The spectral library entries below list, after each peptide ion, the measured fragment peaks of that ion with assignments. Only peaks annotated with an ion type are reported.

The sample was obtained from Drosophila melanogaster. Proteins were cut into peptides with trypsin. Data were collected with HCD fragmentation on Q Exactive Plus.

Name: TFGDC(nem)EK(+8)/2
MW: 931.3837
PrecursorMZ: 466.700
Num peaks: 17
74.061 27 a(1)+
84.045 12 immonium E-H2O
102.055 4 immonium E
120.081 19 immonium F
137.117 8 y(1)-H2O+
155.127 8 y(1)+
221.129 100 a(2)+
249.124 11 b(2)+
266.160 2 y(2)-H2O+
284.170 3 y(2)+
358.107 2 internal C(nem)E
401.113 2 internal GDC(nem)
416.175 8 y(6)++
512.227 7 y(3)+
627.253 3 y(4)+
684.275 54 y(5)+
831.343 9 y(6)+
ID confidence: near certain

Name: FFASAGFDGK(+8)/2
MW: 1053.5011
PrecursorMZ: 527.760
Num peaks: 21
101.071 4 internal AG-CO
120.081 100 immonium F
129.066 4 internal AG
137.117 8 y(1)-H2O+
155.127 4 y(1)+
191.118 2 internal FA-CO
212.149 8 y(2)+
219.113 3 internal FA
235.108 2 internal FD-CO
263.103 4 internal FD
267.149 71 a(2)+
295.144 28 b(2)+
327.175 7 y(3)+
366.181 5 b(3)+
474.244 2 y(4)+
531.265 8 y(5)+
602.303 9 y(6)+
689.335 22 y(7)+
742.361 5 y(8)-H2O+
760.372 57 y(8)+
907.439 9 y(9)+
ID confidence: near certain

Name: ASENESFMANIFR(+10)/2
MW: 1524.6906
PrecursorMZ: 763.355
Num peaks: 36
120.081 14 immonium F
131.082 8 a(2)+
141.066 14 b(2)-H2O+
159.077 13 b(2)+
185.128 19 y(1)+
199.072 10 internal SE-H2O
200.139 9 internal NI-CO
216.098 58 internal EN-CO
217.082 7 internal SE
226.082 15 internal EN-H2O
228.134 6 internal NI
244.093 27 internal EN
270.109 17 b(3)-H2O+
288.119 5 b(3)+
313.114 6 internal SEN-H2O
331.125 9 internal SEN
332.196 31 y(2)+
373.135 4 internal ENE
384.152 5 b(4)-H2O+
385.135 5 b(4)-NH3+
402.162 9 b(4)+
445.280 12 y(3)+
513.195 5 b(5)-H2O+
514.177 6 b(5)-NH3+
531.205 16 b(5)+
559.323 29 y(4)+
601.209 6 b(6)-NH3+
630.360 52 y(5)+
761.401 68 y(6)+
908.469 63 y(7)+
995.502 100 y(8)+
1106.533 5 y(9)-H2O+
1124.544 29 y(9)+
1221.565 5 y(10)-NH3+
1238.588 29 y(10)+
1367.628 5 y(11)+
ID confidence: near certain